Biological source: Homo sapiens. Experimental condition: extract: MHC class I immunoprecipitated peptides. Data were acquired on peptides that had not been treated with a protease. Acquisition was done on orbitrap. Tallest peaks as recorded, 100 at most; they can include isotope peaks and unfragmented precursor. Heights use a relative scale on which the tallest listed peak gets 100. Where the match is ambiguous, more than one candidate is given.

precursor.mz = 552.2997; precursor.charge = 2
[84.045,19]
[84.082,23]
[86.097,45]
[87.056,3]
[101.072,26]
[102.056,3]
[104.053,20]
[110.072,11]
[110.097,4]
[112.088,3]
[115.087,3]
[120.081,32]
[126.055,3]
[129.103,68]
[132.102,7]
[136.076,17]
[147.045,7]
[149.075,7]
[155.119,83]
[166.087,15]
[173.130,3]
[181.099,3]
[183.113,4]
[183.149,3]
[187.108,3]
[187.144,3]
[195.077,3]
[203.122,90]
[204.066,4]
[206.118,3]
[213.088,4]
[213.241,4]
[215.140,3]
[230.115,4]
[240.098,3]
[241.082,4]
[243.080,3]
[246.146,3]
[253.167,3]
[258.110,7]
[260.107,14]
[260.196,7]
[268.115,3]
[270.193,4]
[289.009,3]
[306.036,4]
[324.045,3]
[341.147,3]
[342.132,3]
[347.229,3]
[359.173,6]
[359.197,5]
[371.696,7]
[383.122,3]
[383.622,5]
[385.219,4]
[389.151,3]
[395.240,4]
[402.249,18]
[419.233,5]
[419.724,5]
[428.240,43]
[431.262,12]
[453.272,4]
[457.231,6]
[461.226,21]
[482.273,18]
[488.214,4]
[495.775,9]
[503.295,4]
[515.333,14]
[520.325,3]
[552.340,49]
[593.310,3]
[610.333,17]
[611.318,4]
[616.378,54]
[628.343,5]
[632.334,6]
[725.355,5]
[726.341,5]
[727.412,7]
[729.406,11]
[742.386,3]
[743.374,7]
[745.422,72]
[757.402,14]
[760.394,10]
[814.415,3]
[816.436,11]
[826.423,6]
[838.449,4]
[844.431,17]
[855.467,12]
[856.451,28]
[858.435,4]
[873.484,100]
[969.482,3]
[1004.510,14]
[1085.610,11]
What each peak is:
- y1 +L, 132.102
- y2 +N, 246.146
- y3 +R, 402.249
- y4 +L, 515.333
- y5 +T, 616.378
- y6 +E, 745.422
- y7 +Q, 873.484
- y8 +M, 1004.510
- b3 +VMQ, 359.173
- b4 +E, 488.214
- b7 +TLR, 858.435
- y3-NH3, 385.219
- y6-H2O, 727.412
- y7-H2O, 855.467
- y7-NH3, 856.451
- y7-H2O++, 428.240
- a2, 203.122
- internal TL-CO, 187.144
- internal TL, 215.140
- internal QE-CO, 230.115
- internal QE-H2O, 240.098
- internal QE, 258.110
- internal MQ, 260.107
- internal LR, 270.193
- internal MQE, 389.151
- immonium E-H2O, 84.045
- immonium L/I, 86.097
- immonium N, 87.056
- immonium Q, 101.072
- immonium E, 102.056
- immonium M, 104.053
- immonium R-NH3, 112.088
Best candidate: VMQETLRNL, 60% / VMQETIRNL, 40%